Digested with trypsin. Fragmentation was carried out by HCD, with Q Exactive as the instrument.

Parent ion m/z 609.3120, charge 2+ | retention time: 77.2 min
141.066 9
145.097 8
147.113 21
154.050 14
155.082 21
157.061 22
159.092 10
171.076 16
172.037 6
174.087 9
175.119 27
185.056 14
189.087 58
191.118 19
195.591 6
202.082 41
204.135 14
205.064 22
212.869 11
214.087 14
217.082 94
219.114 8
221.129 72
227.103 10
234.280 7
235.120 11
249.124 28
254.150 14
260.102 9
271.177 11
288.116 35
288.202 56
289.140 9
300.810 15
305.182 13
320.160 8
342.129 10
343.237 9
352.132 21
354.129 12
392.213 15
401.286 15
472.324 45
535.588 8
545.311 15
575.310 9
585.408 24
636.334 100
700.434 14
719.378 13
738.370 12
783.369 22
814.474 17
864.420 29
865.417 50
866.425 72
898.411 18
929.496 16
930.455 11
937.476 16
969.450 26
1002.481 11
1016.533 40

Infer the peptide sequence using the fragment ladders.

The 2+ precursor ion, m/z 609.3120, has neutral mass 1216.609 Da.

Reading from the C-terminal end, the y series starts at water plus a proton (19.018):
y1 175.119: +156.101 = R
y2 288.202: +113.083 = L/I
y3 401.286: +113.084 = L/I
y4 472.324: +71.038 = A
y5 585.408: +113.084 = L/I
y6 700.434: +115.026 = D
y7 814.474: +114.040 = N
y8 929.496: +115.022 = D
y9 1016.533: +87.037 = S
The whole peptide (MH+) lies 201.08 above the last y ion, matching a gap, perhaps N + S

Partial sequence: [201.08]SDNDLALLR. Any L could be I.

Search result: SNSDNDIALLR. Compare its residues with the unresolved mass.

SN accounts for the 201.08 gap (calc. 201.075).
The peptide's calculated mass is 1216.605 Da.

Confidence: near certain
Labelled peaks: a2 at 174.087, y1 at 175.119, b2-17 at 185.056, b2 at 202.082, y2-17 at 271.177, y2 at 288.202, y3 at 401.286, y4 at 472.324, y5 at 585.408, y6 at 700.434, y7 at 814.474, y8 at 929.496, y9 at 1016.533